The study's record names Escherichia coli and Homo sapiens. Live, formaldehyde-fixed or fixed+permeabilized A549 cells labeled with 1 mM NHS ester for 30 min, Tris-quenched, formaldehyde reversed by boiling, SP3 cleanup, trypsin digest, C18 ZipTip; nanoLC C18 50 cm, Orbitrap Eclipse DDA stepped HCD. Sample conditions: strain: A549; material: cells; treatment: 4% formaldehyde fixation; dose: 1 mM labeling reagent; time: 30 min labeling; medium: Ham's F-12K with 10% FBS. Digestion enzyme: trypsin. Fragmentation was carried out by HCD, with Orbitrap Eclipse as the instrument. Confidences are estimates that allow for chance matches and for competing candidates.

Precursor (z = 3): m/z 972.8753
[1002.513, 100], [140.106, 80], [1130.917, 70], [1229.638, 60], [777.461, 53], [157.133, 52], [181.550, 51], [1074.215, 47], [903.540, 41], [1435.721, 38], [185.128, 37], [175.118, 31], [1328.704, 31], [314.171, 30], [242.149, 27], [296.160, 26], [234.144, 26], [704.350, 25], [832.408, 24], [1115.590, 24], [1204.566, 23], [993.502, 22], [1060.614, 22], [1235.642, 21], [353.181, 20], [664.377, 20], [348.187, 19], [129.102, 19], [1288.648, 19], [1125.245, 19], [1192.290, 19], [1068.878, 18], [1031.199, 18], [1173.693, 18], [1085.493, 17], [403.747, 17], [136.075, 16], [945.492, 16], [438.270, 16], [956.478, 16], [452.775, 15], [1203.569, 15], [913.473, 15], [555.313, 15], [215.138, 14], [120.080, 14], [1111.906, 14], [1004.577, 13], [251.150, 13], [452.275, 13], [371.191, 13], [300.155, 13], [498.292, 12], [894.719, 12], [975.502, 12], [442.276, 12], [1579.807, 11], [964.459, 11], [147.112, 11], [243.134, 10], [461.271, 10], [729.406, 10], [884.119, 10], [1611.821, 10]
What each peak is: y1 175.118, y5 704.350, y6 832.408, y7 945.492, y8 1002.513, y9 1115.590, y10 1229.638, y11 1328.704, b2 251.150, b6 664.377, b7 777.461, b10 1060.614, b11 1173.693, b15-H2O++ 729.406, internal PSVLT 498.292, internal PSVLTG 555.313
Best hit: HLTLAQLPSVLTGSGLVNIGLQC[Carbamidomethyl]QQLR (99%)
Formula: C127H218N38O38S; Error: +0.9 ppm; Share of listed intensity explained: 31%; Source protein: F-box/LRR-repeat protein 18 (FBXL18, Q96ME1); Location: 535-561; Organism: Homo sapiens; Observed mass: 2915.604 Da; Residues whose order the peaks leave open: H1-L2, T3-Q6, P8-V10, T12-L16, C23-L26